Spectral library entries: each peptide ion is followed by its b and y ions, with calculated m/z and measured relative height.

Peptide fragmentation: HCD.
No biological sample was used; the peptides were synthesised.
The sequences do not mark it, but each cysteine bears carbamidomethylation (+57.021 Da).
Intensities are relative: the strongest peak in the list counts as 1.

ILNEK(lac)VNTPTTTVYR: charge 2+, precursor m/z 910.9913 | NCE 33
1052.54|1.000 [y9];1151.61|0.746 [y10];837.45|0.726 [y7];938.49|0.311 [y8];1351.72|0.286 [y11]
227.18|0.161 [b2];341.22|0.137 [b3];1480.76|0.126 [y12];338.18|0.116 [y2];175.12|0.111 [y1]
470.26|0.102 [b4];670.38|0.072 [b5];437.25|0.064 [y3];538.30|0.063 [y4];1594.81|0.053 [y13]
740.39|0.031 [y6];769.45|0.029 [b6]

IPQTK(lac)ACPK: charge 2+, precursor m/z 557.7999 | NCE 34
244.17|1.000 [y2];147.11|0.281 [y1];211.14|0.217 [b2];711.40|0.051 [b6];339.20|0.047 [b3]
440.25|0.027 [b4]

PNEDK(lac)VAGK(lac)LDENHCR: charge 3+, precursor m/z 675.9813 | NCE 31
175.12|1.000 [y1];212.10|0.656 [b2];685.83|0.439 [y11(2+)];656.29|0.435 [b5];456.17|0.274 [b4]
600.77|0.209 [y9(2+)];755.36|0.161 [b6];785.89|0.153 [y12(2+)];341.15|0.126 [b3];883.42|0.121 [b8]
846.40|0.108 [b14(2+)];1083.53|0.083 [b9];293.63|0.078 [y4(2+)];378.18|0.042 [b6(2+)];843.40|0.040 [y13(2+)]
1200.54|0.037 [y9];335.15|0.018 [y2];826.39|0.013 [b7]

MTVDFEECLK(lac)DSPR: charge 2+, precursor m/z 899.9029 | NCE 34
175.12|1.000 [y1];359.20|0.525 [y3];233.10|0.360 [b2];272.17|0.289 [y2];474.23|0.261 [y4]
674.35|0.259 [y5];734.32|0.224 [y11(2+)];787.43|0.221 [y6];447.19|0.122 [b4]

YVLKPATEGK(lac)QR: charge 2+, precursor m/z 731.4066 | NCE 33
958.50|1.000 [y8];263.14|0.269 [b2];1086.59|0.092 [y9];479.75|0.087 [y8(2+)];543.80|0.080 [y9(2+)]
1199.67|0.066 [y10];861.44|0.057 [y7];376.22|0.049 [b3];175.12|0.045 [y1];560.32|0.036 [y4]
790.41|0.027 [y6];600.34|0.017 [y10(2+)];303.18|0.016 [y2]